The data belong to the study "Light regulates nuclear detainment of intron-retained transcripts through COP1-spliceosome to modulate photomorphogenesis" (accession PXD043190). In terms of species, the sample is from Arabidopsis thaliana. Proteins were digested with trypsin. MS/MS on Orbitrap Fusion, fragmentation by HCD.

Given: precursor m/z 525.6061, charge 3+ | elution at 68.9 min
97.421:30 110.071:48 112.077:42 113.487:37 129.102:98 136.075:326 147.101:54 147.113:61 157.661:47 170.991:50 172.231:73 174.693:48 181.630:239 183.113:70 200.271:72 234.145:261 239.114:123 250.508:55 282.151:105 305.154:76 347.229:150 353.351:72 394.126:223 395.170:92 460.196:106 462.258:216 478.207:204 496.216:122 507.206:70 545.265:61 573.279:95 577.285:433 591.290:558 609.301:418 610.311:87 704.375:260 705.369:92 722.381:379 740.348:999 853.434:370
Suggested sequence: EQHTLIIYDDLSK [secure]
Molecular formula: C70H111N17O24 | Theoretical neutral mass: 1573.7988 Da | Intensity explained: 79% | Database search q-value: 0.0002 | Protein match: ATP synthase subunit alpha, chloroplastic (atpA, P56757) | Taxon: Arabidopsis thaliana | Neutral mass: 1573.796 Da | Order taken from the database: E1-H3
Ion assignments: 147.11 y1; 234.15 y2; 347.23 y3; 462.26 y4; 577.29 y5; 740.35 y6; 853.43 y7; 395.17 b3; 496.22 b4; 609.30 b5; 305.15 b5^2+; 722.38 b6; 129.10 y1-H2O; 478.21 b4-H2O; 591.29 b5-H2O; 704.38 b6-H2O; 239.11 int HT; 394.13 int YDD; 507.21 int IYDD; 110.07 imm. H; 136.08 imm. Y